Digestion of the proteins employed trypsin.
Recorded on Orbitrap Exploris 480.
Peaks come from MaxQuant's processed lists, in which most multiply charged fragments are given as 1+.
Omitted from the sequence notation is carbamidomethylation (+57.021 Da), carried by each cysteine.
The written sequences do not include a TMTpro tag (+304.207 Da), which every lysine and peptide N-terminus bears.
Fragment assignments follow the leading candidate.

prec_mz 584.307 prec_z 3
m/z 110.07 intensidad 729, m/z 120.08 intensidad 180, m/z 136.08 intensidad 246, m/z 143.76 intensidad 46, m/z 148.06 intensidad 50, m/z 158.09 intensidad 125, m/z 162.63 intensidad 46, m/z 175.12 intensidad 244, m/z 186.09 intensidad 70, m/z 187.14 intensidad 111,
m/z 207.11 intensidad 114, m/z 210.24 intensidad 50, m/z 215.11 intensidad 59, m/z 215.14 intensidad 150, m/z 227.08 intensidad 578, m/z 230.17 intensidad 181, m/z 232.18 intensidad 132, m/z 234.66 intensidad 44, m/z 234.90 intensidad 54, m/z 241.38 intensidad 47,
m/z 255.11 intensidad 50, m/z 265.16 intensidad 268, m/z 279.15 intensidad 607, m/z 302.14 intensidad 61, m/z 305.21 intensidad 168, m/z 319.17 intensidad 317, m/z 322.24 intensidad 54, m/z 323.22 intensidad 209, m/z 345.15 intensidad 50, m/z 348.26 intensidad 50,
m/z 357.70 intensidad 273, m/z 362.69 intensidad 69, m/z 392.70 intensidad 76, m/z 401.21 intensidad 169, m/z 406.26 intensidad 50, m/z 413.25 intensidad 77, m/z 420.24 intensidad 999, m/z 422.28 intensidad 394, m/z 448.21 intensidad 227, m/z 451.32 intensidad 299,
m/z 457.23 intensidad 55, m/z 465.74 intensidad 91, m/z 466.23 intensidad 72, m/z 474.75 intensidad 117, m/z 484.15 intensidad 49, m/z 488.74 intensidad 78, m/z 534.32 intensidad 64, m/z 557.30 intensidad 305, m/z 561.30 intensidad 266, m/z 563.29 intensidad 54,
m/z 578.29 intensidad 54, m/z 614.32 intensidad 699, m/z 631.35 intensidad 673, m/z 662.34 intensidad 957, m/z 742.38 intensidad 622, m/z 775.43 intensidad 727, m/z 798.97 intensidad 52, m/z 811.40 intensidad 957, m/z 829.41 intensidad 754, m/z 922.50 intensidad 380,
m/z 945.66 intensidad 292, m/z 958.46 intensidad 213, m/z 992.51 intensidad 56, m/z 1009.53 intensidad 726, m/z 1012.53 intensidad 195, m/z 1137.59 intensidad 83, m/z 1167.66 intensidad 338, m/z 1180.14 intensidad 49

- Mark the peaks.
  110.07 immonium H
120.08 immonium F
158.09 y1-NH3+
175.12 y1+
186.09 int(GQ)
187.14 int(LT-CO)
215.11 y2-NH3+
215.14 int(LT)
279.15 b2++
302.14 y3-NH3+
305.21 intact tag
319.17 y3+
362.69 b4-H2O++
420.24 b1+
448.21 y4+
488.74 b6++
557.30 b2+
561.30 y5+
614.32 b3+
662.34 y6+
742.38 b4+
775.43 y7+
811.40 b5-H2O+
829.41 b5+
922.50 y8+
958.46 b6-H2O+
1009.53 y9+
1137.59 y10+

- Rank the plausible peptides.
  DHGQSFLTLESGR [99%]

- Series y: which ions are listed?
  y1, y3, y4, y5, y6, y7, y8, y9 and y10.

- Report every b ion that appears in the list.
  b1, b2, b3, b4, b5 and b6.

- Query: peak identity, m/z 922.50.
  The peak at m/z 922.50 is the ion y8+, which here means the last 8 residues (FLTLESGR), charge 1+.